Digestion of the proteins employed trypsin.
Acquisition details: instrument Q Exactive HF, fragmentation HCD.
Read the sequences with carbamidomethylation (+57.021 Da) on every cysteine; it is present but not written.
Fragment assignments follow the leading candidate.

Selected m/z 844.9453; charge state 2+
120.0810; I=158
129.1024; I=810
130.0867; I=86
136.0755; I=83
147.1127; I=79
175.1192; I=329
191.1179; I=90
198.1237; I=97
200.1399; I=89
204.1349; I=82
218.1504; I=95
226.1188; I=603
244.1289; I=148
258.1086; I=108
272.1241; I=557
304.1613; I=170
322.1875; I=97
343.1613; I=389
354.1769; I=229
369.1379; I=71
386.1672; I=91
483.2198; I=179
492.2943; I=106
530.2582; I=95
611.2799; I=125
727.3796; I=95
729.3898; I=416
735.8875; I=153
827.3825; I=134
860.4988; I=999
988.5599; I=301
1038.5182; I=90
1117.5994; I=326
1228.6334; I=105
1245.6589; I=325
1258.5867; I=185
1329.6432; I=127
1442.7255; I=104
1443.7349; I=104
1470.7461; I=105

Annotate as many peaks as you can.
Imm-F 120.0810 | y1 175.1192 | a2 191.1179 | y2 322.1875 | internal PQQ 354.1769 | internal QQE 386.1672 | internal PQQE 483.2198 | y4 492.2943 | internal PQQEQ 611.2799 | y13-NH3^2+ 727.3796 | y13^2+ 735.8875 | y8 860.4988 | y9 988.5599 | y10 1117.5994 | y11-NH3 1228.6334 | y11 1245.6589

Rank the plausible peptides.
* AFPQQEQPASIAVFR 99%

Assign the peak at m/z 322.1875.
m/z 322.1875 is due to y2, that is, the last 2 residues (FR), charge 1+.

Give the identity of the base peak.
m/z 860.4988 is assigned as y8, that is, the last 8 residues (PASIAVFR), charge 1+.

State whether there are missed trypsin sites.
The peptide contains none.

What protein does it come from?
MMPL family transporter (OGH68_27535, A0ABY6ICW7), residues 60 to 74.